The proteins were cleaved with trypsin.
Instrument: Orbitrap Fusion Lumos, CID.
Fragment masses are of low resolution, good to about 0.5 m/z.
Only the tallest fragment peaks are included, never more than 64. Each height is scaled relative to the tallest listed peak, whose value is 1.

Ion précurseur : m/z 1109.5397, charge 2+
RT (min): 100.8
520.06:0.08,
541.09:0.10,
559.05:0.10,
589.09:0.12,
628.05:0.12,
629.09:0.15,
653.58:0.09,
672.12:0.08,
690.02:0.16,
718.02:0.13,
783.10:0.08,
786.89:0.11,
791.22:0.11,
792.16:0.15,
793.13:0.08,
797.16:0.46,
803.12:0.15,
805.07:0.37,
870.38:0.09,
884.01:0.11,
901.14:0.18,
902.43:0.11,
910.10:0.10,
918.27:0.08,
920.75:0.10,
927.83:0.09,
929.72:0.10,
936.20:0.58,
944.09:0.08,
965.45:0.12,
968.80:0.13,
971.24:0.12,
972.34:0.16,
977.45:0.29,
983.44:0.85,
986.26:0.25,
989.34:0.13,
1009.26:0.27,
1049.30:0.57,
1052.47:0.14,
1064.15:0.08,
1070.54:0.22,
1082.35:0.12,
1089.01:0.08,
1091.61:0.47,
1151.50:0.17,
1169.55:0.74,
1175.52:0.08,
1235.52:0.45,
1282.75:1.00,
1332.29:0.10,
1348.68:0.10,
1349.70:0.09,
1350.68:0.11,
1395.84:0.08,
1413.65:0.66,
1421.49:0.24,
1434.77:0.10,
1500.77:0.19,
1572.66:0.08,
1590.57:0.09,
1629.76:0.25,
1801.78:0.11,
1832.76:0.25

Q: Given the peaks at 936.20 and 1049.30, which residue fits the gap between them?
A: It works out to 113.10, which fits leucine or isoleucine (L/I) (residue mass 113.08).

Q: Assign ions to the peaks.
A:
| m/z | ion |
|---|---|
| 589.09 | y(5) |
| 797.16 | b(8) |
| 805.07 | y(7) |
| 918.27 | y(8)-H2O |
| 936.20 | y(8) |
| 965.45 | b(10)-H2O |
| 983.44 | b(10) |
| 1049.30 | y(9) |
| 1052.47 | b(11)-H2O |
| 1070.54 | b(11) |
| 1151.50 | b(12)-H2O |
| 1169.55 | b(12) |
| 1235.52 | y(11) |
| 1282.75 | b(13) |
| 1395.84 | b(14)-H2O |
| 1413.65 | b(14) |
| 1421.49 | y(13) |
| 1500.77 | b(15) |
| 1629.76 | b(16) |
| 1801.78 | b(18) |
| 1832.76 | y(17) |

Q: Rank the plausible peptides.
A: LSGKPTNVSVSVIMSEGDGIC[Nethylmaleimide] - 99%

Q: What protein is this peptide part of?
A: Ig alpha chain C region (P01878), residues 323 to 343 (shared; other genes: 4).